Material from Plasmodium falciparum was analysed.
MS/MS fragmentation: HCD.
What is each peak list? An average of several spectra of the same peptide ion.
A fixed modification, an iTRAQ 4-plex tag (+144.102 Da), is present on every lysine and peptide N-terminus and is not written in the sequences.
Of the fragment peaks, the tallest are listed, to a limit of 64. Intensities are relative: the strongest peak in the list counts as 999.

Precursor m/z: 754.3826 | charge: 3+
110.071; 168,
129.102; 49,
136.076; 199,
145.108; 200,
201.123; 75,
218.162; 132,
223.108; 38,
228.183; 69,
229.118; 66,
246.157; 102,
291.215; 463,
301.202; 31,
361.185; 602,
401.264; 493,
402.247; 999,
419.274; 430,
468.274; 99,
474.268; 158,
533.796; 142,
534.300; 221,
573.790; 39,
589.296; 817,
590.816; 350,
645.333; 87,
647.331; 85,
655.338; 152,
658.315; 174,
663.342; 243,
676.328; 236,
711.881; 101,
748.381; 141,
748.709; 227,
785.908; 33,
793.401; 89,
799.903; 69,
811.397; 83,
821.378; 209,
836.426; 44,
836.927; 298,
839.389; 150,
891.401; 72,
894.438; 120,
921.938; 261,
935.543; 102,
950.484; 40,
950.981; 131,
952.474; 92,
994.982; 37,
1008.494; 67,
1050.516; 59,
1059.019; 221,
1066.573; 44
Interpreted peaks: 136.076 Y immonium, 145.108 tag ion, 201.123 internal DL-CO, 218.162 a(1), 229.118 internal DL, 246.157 b(1), 291.215 y(1), 361.185 b(2), 401.264 y(2)-H2O, 402.247 y(2)-NH3, 419.274 y(2), 468.274 y(5)²⁺, 474.268 b(3), 533.796 y(6)²⁺, 534.300 y(3), 589.296 b(4), 590.816 y(7)²⁺, 645.333 y(4)-H2O, 647.331 internal ENMK, 655.338 y(8)²⁺, 658.315 b(5)-H2O, 663.342 y(4), 676.328 b(5), 711.881 y(9)²⁺, 748.381 p-H2O³⁺, 748.709 p-NH3³⁺, 799.903 b(11)²⁺, 811.397 a(6), 821.378 b(6)-H2O, 836.927 y(11)²⁺, 839.389 b(6), 894.438 y(12)²⁺, 921.938 b(13)²⁺, 935.543 y(5), 950.981 y(13)²⁺, 952.474 b(7), 1008.494 y(14)²⁺, 1066.573 y(6)
Peptide: TDLDSYIENMKEDQK - 0.99
PTMs: only the fixed ones
Elemental formula: C88[13C]9H157N22[15N]3O34S
Matched intensity: 90%
Backbone bonds with an ion: 14 of 14